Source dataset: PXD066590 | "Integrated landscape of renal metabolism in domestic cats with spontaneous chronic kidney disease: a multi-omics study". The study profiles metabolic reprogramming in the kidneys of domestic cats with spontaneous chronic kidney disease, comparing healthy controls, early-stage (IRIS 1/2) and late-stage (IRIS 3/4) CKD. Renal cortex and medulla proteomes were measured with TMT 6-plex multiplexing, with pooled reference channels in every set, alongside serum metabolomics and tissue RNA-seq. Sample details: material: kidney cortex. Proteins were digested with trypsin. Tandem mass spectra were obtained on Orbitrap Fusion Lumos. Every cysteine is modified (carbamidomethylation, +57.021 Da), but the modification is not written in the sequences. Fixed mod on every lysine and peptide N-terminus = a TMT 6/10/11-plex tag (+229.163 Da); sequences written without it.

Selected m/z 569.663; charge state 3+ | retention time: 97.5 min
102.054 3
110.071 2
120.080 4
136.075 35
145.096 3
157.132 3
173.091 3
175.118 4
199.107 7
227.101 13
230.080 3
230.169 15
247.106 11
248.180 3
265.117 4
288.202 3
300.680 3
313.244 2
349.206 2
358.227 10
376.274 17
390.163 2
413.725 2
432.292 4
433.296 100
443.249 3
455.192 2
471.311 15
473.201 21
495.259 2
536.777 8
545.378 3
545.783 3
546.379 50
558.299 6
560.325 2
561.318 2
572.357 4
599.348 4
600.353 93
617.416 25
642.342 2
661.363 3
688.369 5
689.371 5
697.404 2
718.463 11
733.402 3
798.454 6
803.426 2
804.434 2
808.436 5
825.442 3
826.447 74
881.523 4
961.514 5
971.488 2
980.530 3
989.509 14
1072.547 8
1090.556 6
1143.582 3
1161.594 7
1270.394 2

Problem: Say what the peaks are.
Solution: 376.27 is y1 +K, 433.30 is y2 +G, 546.38 is y3 +L, 617.42 is y4 +A, 718.46 is y5 +T, 881.52 is y6 +Y, 358.23 is b1 +Q, 471.31 is b2 +L, 600.35 is b3 +E, 697.40 is b4 +P, 826.45 is b5 +E, 989.51 is b6 +Y, 1090.56 is b7 +T, 1161.59 is b8 +A, 808.44 is b5-H2O, 1072.55 is b7-H2O, 1143.58 is b8-H2O, 572.36 is a3, 798.45 is a5, 961.51 is a6, 145.10 is int TA-CO, 173.09 is int TA, 199.11 is int EP-CO, 227.10 is int EP, 247.11 is int YT-H2O, 265.12 is int YT, 390.16 is int PEY, 102.05 is immonium E, 136.08 is immonium Y, 230.17 is cleaved tag

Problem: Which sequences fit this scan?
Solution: QLEPEYTALGK (very high, 99%)